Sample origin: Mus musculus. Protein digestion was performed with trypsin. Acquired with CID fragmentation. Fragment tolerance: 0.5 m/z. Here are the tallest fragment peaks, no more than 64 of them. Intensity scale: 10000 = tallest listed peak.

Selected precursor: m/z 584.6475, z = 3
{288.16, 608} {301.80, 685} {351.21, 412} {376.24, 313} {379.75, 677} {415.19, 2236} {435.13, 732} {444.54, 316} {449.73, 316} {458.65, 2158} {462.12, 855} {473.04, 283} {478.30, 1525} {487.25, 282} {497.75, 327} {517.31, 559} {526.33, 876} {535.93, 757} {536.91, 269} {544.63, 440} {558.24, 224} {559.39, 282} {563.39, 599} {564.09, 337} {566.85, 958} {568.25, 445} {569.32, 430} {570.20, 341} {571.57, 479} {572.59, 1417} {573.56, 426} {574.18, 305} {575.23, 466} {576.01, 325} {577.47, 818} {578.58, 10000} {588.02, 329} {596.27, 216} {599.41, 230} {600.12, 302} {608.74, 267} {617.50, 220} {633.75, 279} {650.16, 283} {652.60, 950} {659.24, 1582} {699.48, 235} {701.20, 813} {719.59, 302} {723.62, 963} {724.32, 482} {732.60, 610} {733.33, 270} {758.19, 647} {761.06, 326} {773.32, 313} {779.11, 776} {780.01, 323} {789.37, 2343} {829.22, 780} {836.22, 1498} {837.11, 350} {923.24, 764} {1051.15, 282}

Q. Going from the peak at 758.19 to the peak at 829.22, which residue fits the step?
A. Here the gap is 71.03, a match for alanine (A) with its residue mass of 71.04.

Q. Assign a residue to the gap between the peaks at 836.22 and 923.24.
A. The interval measures 87.02 and matches serine (S), residue mass 87.03.

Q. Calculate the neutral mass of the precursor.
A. 1750.921 Da; that is (m/z − 1.00728) times 3.

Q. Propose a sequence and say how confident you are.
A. (tmt)-ATWIGASGDQTFLR, 99%

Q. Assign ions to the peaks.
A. 415.19 is b6^2+, 435.13 is y3, 458.65 is b7^2+, 462.12 is y8^2+, 478.30 is b8-18^2+, 497.75 is y9^2+, 526.33 is y10^2+, 578.58 is prec-18^3+, 588.02 is b3, 659.24 is b11^2+, 701.20 is b4, 723.62 is b12-18^2+, 758.19 is b5, 779.11 is y6, 780.01 is y6 isotope, 789.37 is b13^2+, 829.22 is b6, 836.22 is y7, 837.11 is y7 isotope, 923.24 is y8

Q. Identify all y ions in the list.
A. y3, y6, y7, y8, y9 and y10.

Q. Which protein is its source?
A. E3 ubiquitin-protein ligase MYCBP2 (Mycbp2, Q7TPH6), residues 1051 to 1064.

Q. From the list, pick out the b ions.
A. b3, b4, b5, b6, b7, b11 and b13.

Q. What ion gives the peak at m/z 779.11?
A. The signal at m/z 779.11 corresponds to y6, namely the last 6 residues (DQTFLR), charge 1+.